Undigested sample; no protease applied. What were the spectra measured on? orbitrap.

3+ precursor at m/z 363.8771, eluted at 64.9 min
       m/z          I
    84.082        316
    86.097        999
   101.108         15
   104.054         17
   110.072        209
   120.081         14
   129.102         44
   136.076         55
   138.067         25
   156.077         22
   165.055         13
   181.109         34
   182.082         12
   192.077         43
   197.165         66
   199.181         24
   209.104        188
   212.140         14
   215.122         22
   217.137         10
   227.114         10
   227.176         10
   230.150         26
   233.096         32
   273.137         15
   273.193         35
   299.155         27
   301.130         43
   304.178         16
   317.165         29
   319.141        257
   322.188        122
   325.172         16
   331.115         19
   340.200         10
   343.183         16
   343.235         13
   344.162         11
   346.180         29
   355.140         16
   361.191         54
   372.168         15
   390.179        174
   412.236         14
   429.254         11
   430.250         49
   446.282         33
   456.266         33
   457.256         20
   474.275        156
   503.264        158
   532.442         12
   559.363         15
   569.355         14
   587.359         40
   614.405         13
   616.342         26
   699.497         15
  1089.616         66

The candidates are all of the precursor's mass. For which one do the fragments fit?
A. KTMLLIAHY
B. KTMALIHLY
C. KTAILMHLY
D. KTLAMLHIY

A
Matched b and y ions stand at 9 for A, 3 for B, 2 for C and 3 for D.

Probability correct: 99%
Peaks accounted for:
84.082  imm K-NH3
86.097  imm L/I
101.108  a1
104.054  imm M
110.072  imm H
136.076  imm Y
181.109  int(AH-CO)
182.082  y1
199.181  int(LL-CO)
209.104  int(AH)
212.140  b2-H2O
227.176  int(LL)
230.150  b2
233.096  int(TM)
301.130  y2-H2O
319.141  y2
322.188  int(IAH)
343.183  b3-H2O
344.162  b3-NH3
346.180  int(TML)
361.191  b3
372.168  y3-H2O
390.179  y3
446.282  a4
456.266  b4-H2O
474.275  b4
503.264  y4
559.363  a5
569.355  b5-H2O
587.359  b5
616.342  y5
1089.616  p